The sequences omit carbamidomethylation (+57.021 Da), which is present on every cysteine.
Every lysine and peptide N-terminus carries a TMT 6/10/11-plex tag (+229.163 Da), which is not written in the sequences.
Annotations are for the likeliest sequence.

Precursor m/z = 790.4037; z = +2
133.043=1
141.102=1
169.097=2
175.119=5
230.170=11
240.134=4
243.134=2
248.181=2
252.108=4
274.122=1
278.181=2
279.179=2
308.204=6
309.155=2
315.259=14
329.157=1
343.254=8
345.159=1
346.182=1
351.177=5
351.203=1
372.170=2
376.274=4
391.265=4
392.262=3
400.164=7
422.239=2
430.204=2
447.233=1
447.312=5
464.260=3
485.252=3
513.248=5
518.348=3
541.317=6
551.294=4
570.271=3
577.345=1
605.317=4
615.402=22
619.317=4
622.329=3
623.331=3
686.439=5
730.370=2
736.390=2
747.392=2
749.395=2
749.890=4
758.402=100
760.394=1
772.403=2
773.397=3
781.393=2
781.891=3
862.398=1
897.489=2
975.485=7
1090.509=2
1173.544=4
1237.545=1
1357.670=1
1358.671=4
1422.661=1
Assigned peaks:
ion	m/z
y1	175.12
y3	346.18
y4	447.23
y6	619.32
y8	862.40
y9	975.49
y10	1090.51
y11	1237.55
b1	343.25
b3	605.32
y3-NH3	329.16
y4-NH3	430.20
y11-CH4SO	1173.54
b3-CH4SO	541.32
b6-CH4SO	897.49
a1	315.26
precursor-CH4SO 2+	758.40
precursor-H2O 2+	781.39
precursor-NH3 2+	781.89
tag ion	230.17
Possible peptides: {"IM(ox)DINEATTGNR": "very high"}
Theoretical neutral mass: 1578.7875 Da
Intensity explained: 56%
From protein: NADH-quinone oxidoreductase subunit D (DQK91_08940, A0A6P1ZI24)
Location: 134-145
Precursor neutral mass: 1578.793 Da
Order not shown by the fragments: N5-E6, A7-T8, G10-N11

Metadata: Derived from Oceanidesulfovibrio marinus. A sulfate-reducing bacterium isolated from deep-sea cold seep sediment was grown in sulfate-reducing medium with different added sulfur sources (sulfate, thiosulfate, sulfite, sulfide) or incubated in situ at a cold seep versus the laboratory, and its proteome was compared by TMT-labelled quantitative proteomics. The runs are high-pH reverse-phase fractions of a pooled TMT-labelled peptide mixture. enzyme=trypsin. Instrument: Q Exactive Plus, HCD.